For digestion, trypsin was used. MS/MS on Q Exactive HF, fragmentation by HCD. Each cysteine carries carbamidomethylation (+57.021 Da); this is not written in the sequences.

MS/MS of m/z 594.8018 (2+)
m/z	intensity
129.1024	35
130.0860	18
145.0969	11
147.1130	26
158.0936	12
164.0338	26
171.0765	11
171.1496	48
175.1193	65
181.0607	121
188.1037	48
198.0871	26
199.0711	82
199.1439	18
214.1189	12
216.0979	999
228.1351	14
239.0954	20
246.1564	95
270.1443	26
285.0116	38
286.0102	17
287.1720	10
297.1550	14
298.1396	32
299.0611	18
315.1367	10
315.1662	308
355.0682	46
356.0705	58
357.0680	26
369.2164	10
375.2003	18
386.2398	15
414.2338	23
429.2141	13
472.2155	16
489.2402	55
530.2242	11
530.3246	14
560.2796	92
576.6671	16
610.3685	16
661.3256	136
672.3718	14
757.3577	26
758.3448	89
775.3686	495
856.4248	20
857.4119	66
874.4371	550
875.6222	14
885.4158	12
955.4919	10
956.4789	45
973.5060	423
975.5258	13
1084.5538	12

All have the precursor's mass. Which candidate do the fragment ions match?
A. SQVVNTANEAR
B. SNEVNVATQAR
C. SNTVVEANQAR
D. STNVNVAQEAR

A fits best. How many b and y ions match? 12 for A, 2 for B, 2 for C and 3 for D.

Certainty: 99%
Identified fragments:
mz,ion
175.12,y1
246.16,y2
375.20,y3
489.24,y4
560.28,y5
661.33,y6
775.37,y7
874.44,y8
973.51,y9
216.10,b2
315.17,b3
414.23,b4
158.09,y1-NH3
472.22,y4-NH3
757.36,y7-H2O
758.34,y7-NH3
856.42,y8-H2O
857.41,y8-NH3
955.49,y9-H2O
956.48,y9-NH3
198.09,b2-H2O
199.07,b2-NH3
297.16,b3-H2O
298.14,b3-NH3
188.10,a2
287.17,a3
386.24,a4
171.15,internal VV-CO
199.14,internal VV
214.12,internal VN
228.14,internal QV